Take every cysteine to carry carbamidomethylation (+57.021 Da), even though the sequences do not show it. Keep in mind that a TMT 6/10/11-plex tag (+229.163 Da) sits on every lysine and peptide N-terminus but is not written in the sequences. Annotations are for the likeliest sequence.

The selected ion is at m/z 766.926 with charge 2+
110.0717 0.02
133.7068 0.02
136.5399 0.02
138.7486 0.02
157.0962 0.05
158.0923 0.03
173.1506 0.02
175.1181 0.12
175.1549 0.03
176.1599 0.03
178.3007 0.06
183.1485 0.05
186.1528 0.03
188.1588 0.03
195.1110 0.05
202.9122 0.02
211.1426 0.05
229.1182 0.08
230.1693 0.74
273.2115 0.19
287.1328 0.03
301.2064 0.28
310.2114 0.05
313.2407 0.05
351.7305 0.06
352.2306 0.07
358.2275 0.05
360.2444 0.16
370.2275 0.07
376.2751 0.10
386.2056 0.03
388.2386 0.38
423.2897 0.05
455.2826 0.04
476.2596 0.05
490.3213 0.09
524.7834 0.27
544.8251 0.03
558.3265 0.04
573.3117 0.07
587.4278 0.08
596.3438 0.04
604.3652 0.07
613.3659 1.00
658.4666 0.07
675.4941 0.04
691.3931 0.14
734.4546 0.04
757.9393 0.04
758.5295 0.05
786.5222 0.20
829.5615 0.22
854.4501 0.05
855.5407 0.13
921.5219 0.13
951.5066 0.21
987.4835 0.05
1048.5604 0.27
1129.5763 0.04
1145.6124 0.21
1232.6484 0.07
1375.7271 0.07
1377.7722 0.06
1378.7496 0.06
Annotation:
376.2751,y(1)
490.3213,y(2)
604.3652,y(3)
691.3931,y(4)
854.4501,y(5)
951.5066,y(6)
476.2596,y(6)^2+
1048.5604,y(7)
524.7834,y(7)^2+
1145.6124,y(8)
573.3117,y(8)^2+
1232.6484,y(9)
301.2064,b(1)
388.2386,b(2)
370.2275,b(2)-H2O
273.2115,a(1)
360.2444,a(2)
230.1693,cleaved tag
Assignment: ASPPPYSNNK (confident)
PTMs: only the fixed ones | Formula: C63[13C]8H111N15[15N]2O20 | Backbone bonds with an ion: 9 of 9 | Organism: Mus musculus | Residues the ladder does not order: none

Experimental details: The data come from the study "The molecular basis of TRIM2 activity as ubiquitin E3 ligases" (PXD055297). Species listed for the study: Homo sapiens and Mus musculus. The study identifies ubiquitination substrates of the E3 ligase TRIM2 with ubiquitin-specific proximity labelling and TMT proteomics in transfected HEK293-T cells, maps TMEM106B ubiquitination sites and interactors, and profiles the full proteome of wild type versus TRIM2/TRIM3 double knockout mouse stem cell-derived neurons. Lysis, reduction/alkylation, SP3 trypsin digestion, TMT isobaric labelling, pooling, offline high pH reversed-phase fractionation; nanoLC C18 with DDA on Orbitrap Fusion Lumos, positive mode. Conditions of this sample: method: TMT isobaric labelling, high pH reversed-phase fractionation, nanoLC-MS/MS DDA; fraction: fraction 11. Peptides were produced with trypsin as the protease. Fragmentation mode: HCD.